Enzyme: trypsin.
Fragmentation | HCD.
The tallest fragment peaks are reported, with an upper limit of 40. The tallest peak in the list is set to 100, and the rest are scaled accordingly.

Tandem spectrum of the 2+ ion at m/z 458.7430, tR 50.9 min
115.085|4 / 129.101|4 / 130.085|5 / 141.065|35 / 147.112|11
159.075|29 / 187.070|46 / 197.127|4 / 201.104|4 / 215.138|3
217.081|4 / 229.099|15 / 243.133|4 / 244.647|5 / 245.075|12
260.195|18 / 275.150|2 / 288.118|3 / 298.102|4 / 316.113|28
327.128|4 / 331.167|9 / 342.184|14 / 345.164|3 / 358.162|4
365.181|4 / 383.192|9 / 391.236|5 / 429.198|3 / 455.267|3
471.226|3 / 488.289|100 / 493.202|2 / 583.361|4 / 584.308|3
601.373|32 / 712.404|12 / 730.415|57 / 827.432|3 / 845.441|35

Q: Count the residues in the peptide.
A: It contains 8 residues.

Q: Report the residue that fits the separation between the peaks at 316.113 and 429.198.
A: The peaks are 113.085 apart, matching leucine or isoleucine (L/I) with residue mass 113.084.

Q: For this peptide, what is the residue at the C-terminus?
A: Residue: lysine (K).

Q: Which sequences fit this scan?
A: ADELPMIK
Confidence: 99%

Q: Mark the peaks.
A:
147.112 → y1
260.195 → y2
391.236 → y3
488.289 → y4
244.647 → y4++
601.373 → y5
730.415 → y6
845.441 → y7
187.070 → b2
316.113 → b3
429.198 → b4
129.101 → y1-H2O
130.085 → y1-NH3
712.404 → y6-H2O
827.432 → y7-H2O
298.102 → b3-H2O
159.075 → a2
288.118 → a3
201.104 → int(PM-CO)
215.138 → int(EL-CO)
217.081 → int(DE-CO)
229.099 → int(PM)
243.133 → int(EL)
245.075 → int(DE)
342.184 → int(LPM)
358.162 → int(DEL)
455.267 → int(LPMI)
471.226 → int(ELPM)